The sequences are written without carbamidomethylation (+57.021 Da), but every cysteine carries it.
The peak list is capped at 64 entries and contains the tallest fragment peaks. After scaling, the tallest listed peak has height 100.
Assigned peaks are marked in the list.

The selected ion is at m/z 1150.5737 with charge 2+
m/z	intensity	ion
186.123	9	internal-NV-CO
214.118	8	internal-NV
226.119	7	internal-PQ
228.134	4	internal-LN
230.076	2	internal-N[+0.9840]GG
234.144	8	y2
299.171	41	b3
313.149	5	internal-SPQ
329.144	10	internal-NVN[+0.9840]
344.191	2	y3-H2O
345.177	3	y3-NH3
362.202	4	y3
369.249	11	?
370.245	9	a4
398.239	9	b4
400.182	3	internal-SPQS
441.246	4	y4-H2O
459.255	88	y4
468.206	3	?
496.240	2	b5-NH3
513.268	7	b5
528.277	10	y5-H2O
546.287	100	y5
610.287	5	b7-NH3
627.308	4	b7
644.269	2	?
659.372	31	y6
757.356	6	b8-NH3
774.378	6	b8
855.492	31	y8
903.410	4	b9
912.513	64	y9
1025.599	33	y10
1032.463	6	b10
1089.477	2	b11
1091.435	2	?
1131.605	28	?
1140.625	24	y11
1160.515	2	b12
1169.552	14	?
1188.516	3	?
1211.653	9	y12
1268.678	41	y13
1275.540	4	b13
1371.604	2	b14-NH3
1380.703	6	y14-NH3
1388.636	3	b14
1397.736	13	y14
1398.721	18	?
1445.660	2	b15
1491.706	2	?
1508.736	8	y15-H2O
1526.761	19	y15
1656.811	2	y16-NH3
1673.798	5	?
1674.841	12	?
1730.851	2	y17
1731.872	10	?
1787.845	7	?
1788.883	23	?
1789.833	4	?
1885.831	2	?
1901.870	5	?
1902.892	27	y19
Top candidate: ALNVN[+0.9840]GGFEEGADLGPVISPQSK
Reliability: 99%
Chemical formula: C100H158N26O36; Calculated mass: 2299.1332 Da; Precursor error: -0.2 ppm; Intensity explained: 82%; Cleavages seen: 18 of 22; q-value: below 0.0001; Protein match: methylmalonate-semialdehyde dehydrogenase (CoA acylating) (SMACR_04851, A0A8S8ZY10); Order not fixed by the main ion series: A1-N3, P16-V17, S22-K23

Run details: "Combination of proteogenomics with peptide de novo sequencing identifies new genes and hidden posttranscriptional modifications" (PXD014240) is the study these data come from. Taxon: Sordaria macrospora. The sample: strain: R19027 (wild type); genotype: wild type; genome: PRJNA391581; material: mycelium; time: 7 days; medium: BMM liquid medium; method: trypsin digestion, pH 8. enzyme=trypsin.